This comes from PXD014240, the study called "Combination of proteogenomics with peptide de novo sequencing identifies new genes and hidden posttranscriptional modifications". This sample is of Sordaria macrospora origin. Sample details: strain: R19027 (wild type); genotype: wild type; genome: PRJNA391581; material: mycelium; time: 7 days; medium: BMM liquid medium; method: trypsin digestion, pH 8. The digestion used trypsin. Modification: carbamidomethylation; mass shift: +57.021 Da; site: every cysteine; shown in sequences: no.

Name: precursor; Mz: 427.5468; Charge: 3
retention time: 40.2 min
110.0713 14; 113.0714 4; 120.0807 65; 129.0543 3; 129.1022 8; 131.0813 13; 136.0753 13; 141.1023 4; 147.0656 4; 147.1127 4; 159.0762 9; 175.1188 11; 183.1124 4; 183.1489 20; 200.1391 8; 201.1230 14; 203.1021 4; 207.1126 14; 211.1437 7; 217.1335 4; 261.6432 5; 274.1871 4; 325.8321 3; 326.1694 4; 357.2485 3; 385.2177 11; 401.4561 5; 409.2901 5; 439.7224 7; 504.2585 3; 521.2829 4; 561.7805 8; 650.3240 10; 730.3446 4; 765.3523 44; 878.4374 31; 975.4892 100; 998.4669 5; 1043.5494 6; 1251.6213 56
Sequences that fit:
1. ASFPLDEW[Dioxidation]KR (prob. 0.90)
Modifications: dioxidation on W8
Elemental formula: C58H85N15O18
Monoisotopic mass: 1279.6197 Da
Precursor mass error: -0.9 ppm
Explained intensity: 62%
Bonds covered: 7 of 9
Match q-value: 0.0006
Taxon: Sordaria macrospora
Peak labels:
120.08,F immonium
131.08,a2
159.08,b2
175.12,y1
183.15,internal-PL-CO
211.14,internal-PL
325.83,y7³⁺
326.17,internal-PLD
439.72,y6²⁺
504.26,y3-NH3
521.28,y3
561.78,y8²⁺
650.32,y4
765.35,y5
878.44,y6
975.49,y7